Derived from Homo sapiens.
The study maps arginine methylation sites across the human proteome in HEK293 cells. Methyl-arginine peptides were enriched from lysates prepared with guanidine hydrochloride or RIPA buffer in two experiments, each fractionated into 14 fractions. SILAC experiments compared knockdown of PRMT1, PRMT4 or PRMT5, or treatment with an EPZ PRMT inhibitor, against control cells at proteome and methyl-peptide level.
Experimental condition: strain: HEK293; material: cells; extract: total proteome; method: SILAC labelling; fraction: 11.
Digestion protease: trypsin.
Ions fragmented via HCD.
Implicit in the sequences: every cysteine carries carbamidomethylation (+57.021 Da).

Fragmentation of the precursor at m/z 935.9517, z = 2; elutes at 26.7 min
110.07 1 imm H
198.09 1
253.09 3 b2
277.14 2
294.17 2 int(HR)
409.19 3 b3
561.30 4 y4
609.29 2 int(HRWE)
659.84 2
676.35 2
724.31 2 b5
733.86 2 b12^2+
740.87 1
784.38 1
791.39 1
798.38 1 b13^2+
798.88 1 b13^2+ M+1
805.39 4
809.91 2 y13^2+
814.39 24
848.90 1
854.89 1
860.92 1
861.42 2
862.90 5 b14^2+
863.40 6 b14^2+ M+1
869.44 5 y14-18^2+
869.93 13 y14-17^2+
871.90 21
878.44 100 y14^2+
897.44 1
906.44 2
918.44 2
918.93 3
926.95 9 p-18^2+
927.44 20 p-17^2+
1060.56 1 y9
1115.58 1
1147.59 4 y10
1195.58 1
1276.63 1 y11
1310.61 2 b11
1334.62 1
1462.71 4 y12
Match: DHRWESGSLLEREEK [almost certain]
Formula: C79H123N25O28 | Precursor mass error: -4.3 ppm | Backbone bonds with an ion: 10 of 14 | Source protein: Transcription elongation regulator 1 (TCERG1, O14776) | Residues: 928-942 | Species: Homo sapiens | Observed mass: 1869.889 Da | Residues whose order the peaks leave open: G7-E11